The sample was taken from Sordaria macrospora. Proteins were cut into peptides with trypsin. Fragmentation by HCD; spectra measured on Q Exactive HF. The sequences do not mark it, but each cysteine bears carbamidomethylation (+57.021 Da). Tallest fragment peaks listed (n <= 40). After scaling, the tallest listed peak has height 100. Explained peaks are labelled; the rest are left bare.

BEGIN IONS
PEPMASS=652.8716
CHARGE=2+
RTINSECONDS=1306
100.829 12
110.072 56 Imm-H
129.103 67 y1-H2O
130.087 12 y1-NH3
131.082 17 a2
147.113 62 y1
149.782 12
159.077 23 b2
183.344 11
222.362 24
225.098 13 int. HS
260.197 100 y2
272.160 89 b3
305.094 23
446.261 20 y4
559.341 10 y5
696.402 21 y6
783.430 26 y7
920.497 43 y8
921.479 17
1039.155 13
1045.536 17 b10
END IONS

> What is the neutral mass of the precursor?
First m/z − 1.00728, then × 2: 1303.729 Da.

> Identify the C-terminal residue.
Residue: lysine (K).

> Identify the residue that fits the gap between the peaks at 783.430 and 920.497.
gap=137.067; residue=histidine (H); residue mass=137.059

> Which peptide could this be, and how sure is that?
SALLHSHLADLK
Est. probability: 0.99

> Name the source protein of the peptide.
Septin-type G domain-containing protein (SMACR_06002, A0A8S8ZEW2), residues 264 to 275.

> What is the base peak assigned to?
m/z 260.197 corresponds to y2, i.e. the last 2 residues (LK), charge 1+.

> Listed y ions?
y1, y2, y4, y5, y6, y7 and y8.

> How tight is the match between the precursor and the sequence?
Error in ppm: +2.9 (calculated m/z 652.8697).